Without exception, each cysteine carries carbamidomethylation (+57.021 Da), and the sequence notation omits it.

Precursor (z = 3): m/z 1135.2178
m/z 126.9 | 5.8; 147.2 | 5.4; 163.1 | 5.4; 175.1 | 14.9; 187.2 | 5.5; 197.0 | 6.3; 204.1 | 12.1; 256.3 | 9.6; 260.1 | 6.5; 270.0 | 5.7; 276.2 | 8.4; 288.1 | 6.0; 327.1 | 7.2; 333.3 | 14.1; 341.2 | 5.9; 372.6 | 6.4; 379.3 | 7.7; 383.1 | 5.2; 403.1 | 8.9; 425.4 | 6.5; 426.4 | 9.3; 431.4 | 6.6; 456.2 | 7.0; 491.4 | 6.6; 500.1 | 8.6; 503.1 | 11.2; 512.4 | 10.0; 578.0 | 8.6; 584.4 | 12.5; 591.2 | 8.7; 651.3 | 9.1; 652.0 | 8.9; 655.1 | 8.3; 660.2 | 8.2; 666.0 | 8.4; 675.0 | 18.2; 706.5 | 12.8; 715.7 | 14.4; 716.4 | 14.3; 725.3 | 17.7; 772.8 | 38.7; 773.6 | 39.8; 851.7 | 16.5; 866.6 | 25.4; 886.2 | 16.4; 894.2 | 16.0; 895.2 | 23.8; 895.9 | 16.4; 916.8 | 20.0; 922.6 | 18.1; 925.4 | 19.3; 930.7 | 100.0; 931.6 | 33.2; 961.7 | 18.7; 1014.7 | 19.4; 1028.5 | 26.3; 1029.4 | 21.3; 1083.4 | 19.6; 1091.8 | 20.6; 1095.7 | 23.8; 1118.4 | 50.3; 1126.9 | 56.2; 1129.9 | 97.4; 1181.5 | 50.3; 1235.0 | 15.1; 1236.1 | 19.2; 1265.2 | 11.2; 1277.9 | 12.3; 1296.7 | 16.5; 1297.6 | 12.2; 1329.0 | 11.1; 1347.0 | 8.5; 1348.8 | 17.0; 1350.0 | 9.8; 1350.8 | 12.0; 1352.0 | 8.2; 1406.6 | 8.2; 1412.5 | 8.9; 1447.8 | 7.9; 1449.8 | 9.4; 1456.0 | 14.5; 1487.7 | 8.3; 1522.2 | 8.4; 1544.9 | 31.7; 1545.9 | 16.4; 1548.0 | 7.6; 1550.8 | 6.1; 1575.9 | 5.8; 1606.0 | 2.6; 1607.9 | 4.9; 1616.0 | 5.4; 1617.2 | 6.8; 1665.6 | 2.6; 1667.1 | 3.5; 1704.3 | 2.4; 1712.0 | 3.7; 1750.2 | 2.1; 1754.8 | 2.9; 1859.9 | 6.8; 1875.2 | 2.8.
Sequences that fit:
* VRPSSAHDSPFFTTNSGAPVWNNNSSLTVGTR | very likely, 90%
Mass error: -0.8 ppm | Intensity explained: 31% | Bond coverage: 11 of 31 | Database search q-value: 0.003 | Precursor neutral mass: 3402.632 Da | Residues whose order the peaks leave open: V1-R2, P3-D8, S9-F11, F12-S16, W21-V29
Explained peaks:
175.1: y1
256.3: b2
276.2: y2
333.3: y3
675.0: y12(2+)
772.8: y14(2+)
866.6: b16(2+)
886.2: b17-18(2+)
895.2: b17(2+)
930.7: b18(2+)
1028.5: b20(2+)
1181.5: b11
1277.9: y24(2+)
1348.8: y12
1350.0: y12+i
1447.8: y13
1544.9: y14
1545.9: y14+i
1616.0: y15
1617.2: y15+i
1859.9: b18

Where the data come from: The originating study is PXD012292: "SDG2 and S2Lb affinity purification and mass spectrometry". Species of origin: Arabidopsis thaliana. Sample conditions: material: seedlings; time: 10 days old. Protein cleavage by trypsin. Note that the instrument was Orbitrap Fusion. The fragment scans are low resolution (about ±0.5 m/z).